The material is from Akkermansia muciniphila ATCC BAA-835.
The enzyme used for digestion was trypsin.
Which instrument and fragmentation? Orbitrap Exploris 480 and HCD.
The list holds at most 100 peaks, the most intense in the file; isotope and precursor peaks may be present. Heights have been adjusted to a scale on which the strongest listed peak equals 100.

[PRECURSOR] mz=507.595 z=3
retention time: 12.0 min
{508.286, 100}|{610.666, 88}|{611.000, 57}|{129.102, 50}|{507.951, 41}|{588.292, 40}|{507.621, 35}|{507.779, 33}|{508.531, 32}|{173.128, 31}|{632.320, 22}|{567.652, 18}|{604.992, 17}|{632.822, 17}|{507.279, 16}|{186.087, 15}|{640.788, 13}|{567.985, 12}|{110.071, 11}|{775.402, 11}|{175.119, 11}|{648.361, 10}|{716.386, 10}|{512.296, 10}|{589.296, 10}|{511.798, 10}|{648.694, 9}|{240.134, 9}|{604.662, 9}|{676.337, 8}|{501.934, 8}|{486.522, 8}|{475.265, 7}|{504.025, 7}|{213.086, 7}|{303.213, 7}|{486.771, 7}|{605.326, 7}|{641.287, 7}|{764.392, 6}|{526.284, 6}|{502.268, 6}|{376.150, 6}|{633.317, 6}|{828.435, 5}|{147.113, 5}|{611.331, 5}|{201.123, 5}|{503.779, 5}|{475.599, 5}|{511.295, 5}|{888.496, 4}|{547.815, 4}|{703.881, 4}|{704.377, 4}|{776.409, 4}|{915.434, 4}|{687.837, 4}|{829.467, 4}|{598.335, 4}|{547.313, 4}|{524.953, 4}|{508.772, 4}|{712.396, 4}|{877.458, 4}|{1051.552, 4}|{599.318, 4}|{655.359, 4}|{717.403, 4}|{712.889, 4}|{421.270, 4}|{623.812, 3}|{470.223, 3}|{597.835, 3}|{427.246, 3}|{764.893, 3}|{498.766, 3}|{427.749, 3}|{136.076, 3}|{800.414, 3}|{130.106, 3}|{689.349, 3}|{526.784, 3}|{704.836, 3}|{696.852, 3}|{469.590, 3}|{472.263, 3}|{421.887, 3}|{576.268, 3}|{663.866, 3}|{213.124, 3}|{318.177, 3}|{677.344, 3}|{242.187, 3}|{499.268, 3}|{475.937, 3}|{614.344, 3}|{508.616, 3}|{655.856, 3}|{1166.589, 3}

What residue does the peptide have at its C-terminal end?
K, lysine.

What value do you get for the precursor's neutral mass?
1519.763 Da [(m/z − 1.00728) × 3].

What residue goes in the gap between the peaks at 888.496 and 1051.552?
Subtraction gives 163.056, which matches the residue mass of tyrosine (Y) (163.063).

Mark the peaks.
| m/z | ion |
|---|---|
| 129.102 | y1-H2O |
| 130.106 | y1-H2O 13C |
| 136.076 | imm(Y) |
| 147.113 | y1 |
| 240.134 | b2-H2O |
| 318.177 | y3 |
| 470.223 | b4 |
| 526.284 | y9²⁺ |
| 526.784 | y9²⁺ 13C |
| 623.812 | y11-NH3²⁺ |
| 632.320 | y11²⁺ |
| 632.822 | y11²⁺ 13C |
| 676.337 | y6 |
| 677.344 | y6 13C |
| 687.837 | b12²⁺ |
| 696.852 | y12²⁺ |
| 775.402 | y7 |
| 776.409 | y7 13C |
| 888.496 | y8 |
| 915.434 | b8-NH3 |
| 1051.552 | y9 |
| 1166.589 | y10 |

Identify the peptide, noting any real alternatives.
KEPDYLVSRDNGK - confident

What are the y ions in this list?
y1, y3, y6, y7, y8, y9, y10, y11 and y12.

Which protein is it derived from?
exo-alpha-sialidase (Amuc_1547, B2ULI1), residues 58 to 70.

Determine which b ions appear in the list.
b4 and b12.

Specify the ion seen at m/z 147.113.
You are looking at y1 at m/z 147.113, which corresponds to the last residue (K), charge 1+.